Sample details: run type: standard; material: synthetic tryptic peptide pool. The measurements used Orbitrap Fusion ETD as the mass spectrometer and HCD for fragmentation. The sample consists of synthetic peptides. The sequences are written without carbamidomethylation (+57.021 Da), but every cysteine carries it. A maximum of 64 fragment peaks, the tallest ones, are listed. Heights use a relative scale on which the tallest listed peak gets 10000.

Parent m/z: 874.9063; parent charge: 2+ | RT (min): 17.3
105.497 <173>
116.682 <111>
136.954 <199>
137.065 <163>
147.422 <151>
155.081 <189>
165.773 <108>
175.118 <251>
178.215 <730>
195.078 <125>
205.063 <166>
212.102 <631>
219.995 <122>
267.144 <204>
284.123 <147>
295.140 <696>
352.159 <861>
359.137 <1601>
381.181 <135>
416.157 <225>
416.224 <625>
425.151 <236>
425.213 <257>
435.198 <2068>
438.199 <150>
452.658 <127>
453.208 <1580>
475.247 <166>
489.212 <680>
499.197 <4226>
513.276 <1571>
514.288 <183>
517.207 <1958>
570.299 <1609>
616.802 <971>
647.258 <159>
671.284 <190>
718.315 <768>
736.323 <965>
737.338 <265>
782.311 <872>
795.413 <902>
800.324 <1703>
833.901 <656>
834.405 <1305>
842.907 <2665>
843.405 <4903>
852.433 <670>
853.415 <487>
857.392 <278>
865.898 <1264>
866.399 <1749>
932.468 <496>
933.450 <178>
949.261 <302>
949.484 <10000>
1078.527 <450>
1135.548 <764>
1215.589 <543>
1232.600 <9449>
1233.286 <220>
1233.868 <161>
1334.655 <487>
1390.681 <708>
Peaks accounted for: 175.118 y1 +R; 416.224 y4 +PGS; 513.276 y5 +P; 570.299 y6 +G; 795.413 y8 +PQ; 852.433 y9 +G; 949.484 y10 +P; 475.247 y10^2; 1078.527 y11 +E; 1135.548 y12 +G; 1232.600 y13 +P; 616.802 y13^2; 1390.681 y15 +GT; 155.081 b2 +PG; 212.102 b3 +G; 359.137 b4 +M(+15.99); 416.157 b5 +G; 517.207 b6 +T; 671.284 b8 +PG; 800.324 b9 +E; 932.468 y10-NH3; 1215.589 y13-NH3; 295.140 b4-CH4SO; 352.159 b5-CH4SO; 453.208 b6-CH4SO; 499.197 b6-H2O; 736.323 b9-CH4SO; 782.311 b9-H2O; 489.212 a6; 842.907 parent-CH4SO^2; 865.898 parent-H2O^2; 866.399 parent-NH3^2; 205.063 int. GM(+15.99); 284.123 int. PGE; 381.181 int. PGEP; 438.199 int. PGEPG; 514.288 y5 13C; 737.338 b9-CH4SO 13C; 843.405 parent-CH4SO^2 13C
Rank 1: PGGM(+15.99)GTPGEPGPQGPPGSR (prob. 99%)
Modified residues: oxidation on M4; Theoretical neutral mass: 1747.7948 Da; Intensity explained: 85%; Bonds covered: 14 of 18; Precursor neutral mass: 1747.798 Da; Order not shown by the fragments: P1-G2, P12-Q13, P16-S18